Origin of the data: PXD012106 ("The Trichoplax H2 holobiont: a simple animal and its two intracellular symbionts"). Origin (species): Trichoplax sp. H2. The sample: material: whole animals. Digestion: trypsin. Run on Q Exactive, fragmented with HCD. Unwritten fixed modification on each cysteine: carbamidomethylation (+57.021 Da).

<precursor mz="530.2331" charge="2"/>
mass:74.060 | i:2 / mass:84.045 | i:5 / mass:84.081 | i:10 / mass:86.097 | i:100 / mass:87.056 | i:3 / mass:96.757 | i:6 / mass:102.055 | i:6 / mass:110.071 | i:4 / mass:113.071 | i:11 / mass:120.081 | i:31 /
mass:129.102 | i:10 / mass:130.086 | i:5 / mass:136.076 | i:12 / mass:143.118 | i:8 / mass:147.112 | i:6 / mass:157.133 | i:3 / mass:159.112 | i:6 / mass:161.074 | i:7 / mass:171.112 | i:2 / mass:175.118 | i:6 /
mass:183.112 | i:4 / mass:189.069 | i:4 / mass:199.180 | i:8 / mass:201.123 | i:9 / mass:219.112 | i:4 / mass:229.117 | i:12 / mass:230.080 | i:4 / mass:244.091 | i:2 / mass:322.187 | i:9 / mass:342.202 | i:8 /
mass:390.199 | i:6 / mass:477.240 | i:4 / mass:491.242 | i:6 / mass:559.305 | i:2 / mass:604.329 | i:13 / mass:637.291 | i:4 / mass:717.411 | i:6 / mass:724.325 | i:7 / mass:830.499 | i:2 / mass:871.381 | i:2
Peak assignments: {"175.118": "y1", "322.187": "y2", "637.291": "y5", "724.325": "y6", "189.069": "b2", "161.074": "a2", "84.045": "imm E-H2O", "102.055": "imm E", "120.081": "imm F"}
First choice: GMFSAEDFR, high
PTMs: none; Calculated monoisotopic mass: 1058.4491 Da; Intensity explained: 22%; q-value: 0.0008; Source protein: V-type proton ATPase subunit F (TRIADDRAFT_37267, B3RMB4); Measured neutral mass: 1058.452 Da; Order not fixed by the main ion series: G1-M2, A5-D7
Another precursor seems to contribute: IDIILTNEK (2+, m/z 529.81): y1 147.112, b2 229.117, b3 342.202, y3 390.199, y4 491.242, y5 604.329, y6 717.411, y7 830.499